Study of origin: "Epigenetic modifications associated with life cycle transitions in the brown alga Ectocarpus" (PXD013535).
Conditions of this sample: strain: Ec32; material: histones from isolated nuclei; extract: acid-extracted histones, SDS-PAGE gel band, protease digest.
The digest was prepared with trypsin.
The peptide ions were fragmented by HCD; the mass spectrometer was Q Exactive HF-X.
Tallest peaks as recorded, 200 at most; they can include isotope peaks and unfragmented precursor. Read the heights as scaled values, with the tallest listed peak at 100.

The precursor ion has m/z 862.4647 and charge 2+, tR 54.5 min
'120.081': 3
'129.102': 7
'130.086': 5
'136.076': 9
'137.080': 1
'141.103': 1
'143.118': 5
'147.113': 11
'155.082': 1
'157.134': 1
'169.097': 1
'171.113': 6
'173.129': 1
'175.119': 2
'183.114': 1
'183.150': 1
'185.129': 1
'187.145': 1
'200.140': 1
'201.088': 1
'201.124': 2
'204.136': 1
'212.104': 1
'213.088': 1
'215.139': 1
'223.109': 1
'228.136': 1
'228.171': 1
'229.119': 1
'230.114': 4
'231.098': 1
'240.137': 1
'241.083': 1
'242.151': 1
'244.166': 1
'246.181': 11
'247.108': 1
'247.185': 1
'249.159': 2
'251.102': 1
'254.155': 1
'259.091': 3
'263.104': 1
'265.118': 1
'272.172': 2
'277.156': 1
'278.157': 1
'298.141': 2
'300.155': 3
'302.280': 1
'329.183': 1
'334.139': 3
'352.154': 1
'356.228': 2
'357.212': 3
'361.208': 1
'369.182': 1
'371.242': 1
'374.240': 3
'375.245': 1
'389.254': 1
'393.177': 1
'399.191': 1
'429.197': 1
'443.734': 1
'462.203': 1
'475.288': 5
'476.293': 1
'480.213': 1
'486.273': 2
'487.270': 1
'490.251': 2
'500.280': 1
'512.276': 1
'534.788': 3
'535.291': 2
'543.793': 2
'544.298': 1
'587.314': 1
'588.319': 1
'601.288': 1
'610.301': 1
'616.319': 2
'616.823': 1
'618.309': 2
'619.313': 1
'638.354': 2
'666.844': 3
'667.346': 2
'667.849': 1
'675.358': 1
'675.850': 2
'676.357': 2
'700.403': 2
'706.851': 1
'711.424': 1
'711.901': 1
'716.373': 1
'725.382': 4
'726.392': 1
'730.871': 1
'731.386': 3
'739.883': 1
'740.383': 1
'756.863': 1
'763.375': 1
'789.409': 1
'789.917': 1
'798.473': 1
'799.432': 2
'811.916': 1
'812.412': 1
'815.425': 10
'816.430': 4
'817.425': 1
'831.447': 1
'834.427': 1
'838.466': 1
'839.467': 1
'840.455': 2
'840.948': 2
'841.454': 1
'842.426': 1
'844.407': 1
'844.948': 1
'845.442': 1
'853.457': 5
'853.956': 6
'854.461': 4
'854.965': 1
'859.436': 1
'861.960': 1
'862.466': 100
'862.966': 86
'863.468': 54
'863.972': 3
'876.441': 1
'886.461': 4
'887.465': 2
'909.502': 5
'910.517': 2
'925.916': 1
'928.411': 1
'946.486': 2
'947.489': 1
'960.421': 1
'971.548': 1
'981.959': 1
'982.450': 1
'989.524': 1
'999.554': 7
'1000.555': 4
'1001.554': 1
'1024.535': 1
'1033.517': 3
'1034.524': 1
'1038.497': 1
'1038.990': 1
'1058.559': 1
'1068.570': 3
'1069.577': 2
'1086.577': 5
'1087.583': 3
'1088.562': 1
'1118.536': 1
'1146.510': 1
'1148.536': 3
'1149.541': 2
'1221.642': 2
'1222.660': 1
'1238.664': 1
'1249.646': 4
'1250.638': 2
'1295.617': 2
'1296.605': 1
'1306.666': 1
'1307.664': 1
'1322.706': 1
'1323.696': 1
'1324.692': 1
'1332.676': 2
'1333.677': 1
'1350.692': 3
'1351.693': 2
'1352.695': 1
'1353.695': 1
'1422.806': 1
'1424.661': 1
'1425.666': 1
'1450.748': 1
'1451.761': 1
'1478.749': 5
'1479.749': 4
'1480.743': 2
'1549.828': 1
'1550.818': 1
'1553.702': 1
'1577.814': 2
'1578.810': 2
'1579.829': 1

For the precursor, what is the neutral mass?
1722.915 Da = 2 × (m/z − 1.00728).

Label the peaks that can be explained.
147.113: y_1 +K
246.181: y_2 +V
374.240: y_3 +Q
475.288: y_4 +T
638.354: y_5 +Y
725.382: y_6 +S
838.466: y_7 +L
909.502: y_8 +A
1024.535: y_9 +D
1238.664: y_11 +TL
215.139: b_2 +IT
371.242: b_3 +R
486.273: b_4 +D
587.314: b_5 +T
700.403: b_6 +L
815.425: b_7 +D
886.461: b_8 +A
443.734: b_8++
999.554: b_9 +L
500.280: b_9++
1086.577: b_10 +S
543.793: b_10++
1249.646: b_11 +Y
1350.692: b_12 +T
675.850: b_12++
1478.749: b_13 +Q
739.883: b_13++
1577.814: b_14 +V
789.409: b_14++
129.102: y_1-H2O
130.086: y_1-NH3
228.171: y_2-H2O
356.228: y_3-H2O
357.212: y_3-NH3
1221.642: y_11-NH3
1068.570: b_10-H2O
534.788: b_10-H2O++
616.319: b_11-H2O++
1332.676: b_12-H2O
666.844: b_12-H2O++
730.871: b_13-H2O++
187.145: a_2
971.548: a_9
1450.748: a_13
1549.828: a_14
853.457: p-H2O++
853.956: p-NH3++
862.466: p++
157.134: int AL-CO
173.129: int LS-CO
183.114: int LS-H2O
185.129: int AL
200.140: int QV-CO
201.124: int LS
212.104: int TQ-H2O
223.109: int SY-CO
228.136: int QV
229.119: int LD
230.114: int TQ
247.108: int YT-H2O
251.102: int SY
265.118: int YT
300.155: int LDA
329.183: int TQV
393.177: int YTQ
480.213: int SYTQ
136.076: immonium Y
137.080: immonium Y isotope
247.185: y_2 isotope
375.245: y_3 isotope
476.293: y_4 isotope
535.291: b_10-H2O++ isotope
544.298: b_10++ isotope
616.823: b_11-H2O++ isotope
667.346: b_12-H2O++ isotope
667.849: b_12-H2O++ 2nd isotope
676.357: b_12++ isotope
726.392: y_6 isotope
740.383: b_13++ isotope
789.917: b_14++ isotope
816.430: b_7 isotope
839.467: y_7 isotope
854.461: p-NH3++ isotope
854.965: p-NH3++ 2nd isotope
862.966: p++ isotope
863.468: p++ 2nd isotope
863.972: p++ 3rd isotope
887.465: b_8 isotope
1000.555: b_9 isotope
1001.554: b_9 2nd isotope
1069.577: b_10-H2O isotope
1087.583: b_10 isotope
1333.677: b_12-H2O isotope
1351.693: b_12 isotope
1352.695: b_12 2nd isotope
1353.695: b_12 3rd isotope
1451.761: a_13 isotope
1479.749: b_13 isotope
1480.743: b_13 2nd isotope
1578.810: b_14 isotope

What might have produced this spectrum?
ITRDTLDALSYTQVK, 99%